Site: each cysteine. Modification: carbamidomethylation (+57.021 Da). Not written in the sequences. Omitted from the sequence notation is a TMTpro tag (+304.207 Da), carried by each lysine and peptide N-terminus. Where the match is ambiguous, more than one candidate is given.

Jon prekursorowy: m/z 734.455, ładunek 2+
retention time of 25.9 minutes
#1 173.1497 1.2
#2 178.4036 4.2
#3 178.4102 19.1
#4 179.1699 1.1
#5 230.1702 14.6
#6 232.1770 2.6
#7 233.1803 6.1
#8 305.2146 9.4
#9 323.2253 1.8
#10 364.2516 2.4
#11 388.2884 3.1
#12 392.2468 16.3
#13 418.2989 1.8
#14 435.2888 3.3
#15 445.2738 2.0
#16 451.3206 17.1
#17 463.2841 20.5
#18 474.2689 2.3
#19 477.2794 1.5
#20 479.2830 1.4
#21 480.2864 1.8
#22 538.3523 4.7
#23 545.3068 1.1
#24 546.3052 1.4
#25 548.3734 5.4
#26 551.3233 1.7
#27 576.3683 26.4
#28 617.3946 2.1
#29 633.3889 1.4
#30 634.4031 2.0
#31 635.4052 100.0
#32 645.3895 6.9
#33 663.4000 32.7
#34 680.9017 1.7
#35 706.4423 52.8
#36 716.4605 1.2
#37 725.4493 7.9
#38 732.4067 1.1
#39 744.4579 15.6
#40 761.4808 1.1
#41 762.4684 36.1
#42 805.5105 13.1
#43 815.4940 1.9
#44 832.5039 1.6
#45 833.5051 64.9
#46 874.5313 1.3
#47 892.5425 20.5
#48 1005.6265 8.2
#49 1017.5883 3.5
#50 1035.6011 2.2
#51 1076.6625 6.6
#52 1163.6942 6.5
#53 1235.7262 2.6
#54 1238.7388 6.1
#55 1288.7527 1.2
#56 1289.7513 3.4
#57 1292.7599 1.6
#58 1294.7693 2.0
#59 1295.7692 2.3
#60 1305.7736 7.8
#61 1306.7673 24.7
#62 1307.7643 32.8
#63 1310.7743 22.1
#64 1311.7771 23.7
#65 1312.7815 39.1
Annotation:
- 305.2146: whole tag
- 364.2516: a1
- 392.2468: b1
- 435.2888: a2
- 445.2738: b2-H2O
- 451.3206: y1
- 463.2841: b2
- 538.3523: y2
- 548.3734: a3
- 576.3683: b3
- 617.3946: y3-H2O
- 635.4052: y3
- 645.3895: b4-H2O
- 663.4000: b4
- 706.4423: y4
- 725.4493: precursor-H2O²⁺
- 744.4579: b5-H2O
- 762.4684: b5
- 805.5105: y5
- 815.4940: b6-H2O
- 833.5051: b6
- 874.5313: y6-H2O
- 892.5425: y6
- 1005.6265: y7
- 1017.5883: b8
- 1076.6625: y8
Suggested sequence: SALSVAPSK
Estimated probability: 99%
Lower-ranked matches: none
Calculated monoisotopic mass: 1466.8954 Da; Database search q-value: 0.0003; Protein match: MICOS complex subunit MIC13 (MICOS13, Q5XKP0); Taxon: Homo sapiens; Neutral mass: 1466.895 Da; Specificity: one end was not made by the enzyme; Order not shown by the fragments: none

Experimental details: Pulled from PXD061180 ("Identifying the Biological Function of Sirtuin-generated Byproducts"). Taxon: Homo sapiens. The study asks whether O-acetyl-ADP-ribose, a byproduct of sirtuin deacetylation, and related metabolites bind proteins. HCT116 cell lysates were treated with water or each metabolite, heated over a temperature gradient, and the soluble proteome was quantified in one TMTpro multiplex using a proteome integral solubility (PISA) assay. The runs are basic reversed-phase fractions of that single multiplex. Recorded for this sample: strain: HCT116; material: cell lysate; extract: soluble fraction after 48-58 °C heat gradient; multiplexed treatments: water control, O-acetyl-ADP-ribose, ADP-ribose, nicotinamide, NAD, AMP (1 mM each). Protein digestion was performed with trypsin. Fragmentation: HCD; instrument: Orbitrap Fusion Lumos.